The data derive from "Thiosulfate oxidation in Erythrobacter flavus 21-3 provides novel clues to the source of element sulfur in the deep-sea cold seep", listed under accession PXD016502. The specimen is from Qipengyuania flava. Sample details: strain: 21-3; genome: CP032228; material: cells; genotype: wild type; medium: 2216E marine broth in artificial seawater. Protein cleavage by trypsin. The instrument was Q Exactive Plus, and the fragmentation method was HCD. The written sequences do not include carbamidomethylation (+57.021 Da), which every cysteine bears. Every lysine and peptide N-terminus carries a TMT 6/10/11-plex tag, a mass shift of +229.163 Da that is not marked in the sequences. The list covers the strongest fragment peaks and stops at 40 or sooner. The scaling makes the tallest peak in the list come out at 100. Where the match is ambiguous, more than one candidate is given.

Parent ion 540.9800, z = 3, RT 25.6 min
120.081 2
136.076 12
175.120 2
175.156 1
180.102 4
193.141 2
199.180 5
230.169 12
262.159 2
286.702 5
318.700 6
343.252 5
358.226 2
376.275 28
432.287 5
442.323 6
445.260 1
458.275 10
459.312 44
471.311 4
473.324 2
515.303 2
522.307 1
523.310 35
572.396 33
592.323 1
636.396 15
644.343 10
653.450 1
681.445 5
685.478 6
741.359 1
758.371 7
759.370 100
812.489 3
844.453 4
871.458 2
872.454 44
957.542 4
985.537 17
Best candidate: LDGEDLLIM[Oxidation]K
Conf.: near certain
Modified residues: oxidation on M9
Formula: C66[13C]8H127N13[15N]2O22S
Mass error: -1.7 ppm
Share of listed intensity explained: 84%
Backbone bonds with an ion: 9 of 9
Protein's organism: Qipengyuania flava
Neutral mass: 1619.918 Da
Ion assignments:
mz,ion
759.370,b5+
459.312,y2-CH4SO+
872.454,b6+
523.310,y2+
572.396,y3-CH4SO+
376.275,y1+
985.537,b7+
636.396,y3+
230.169,intact tag
458.275,b2+
644.343,b4+
318.700,y3++
685.478,y4-CH4SO+
343.252,b1+
286.702,y3-CH4SO++
957.542,a7+
515.303,b3+
262.159,y2++
741.359,b5-H2O+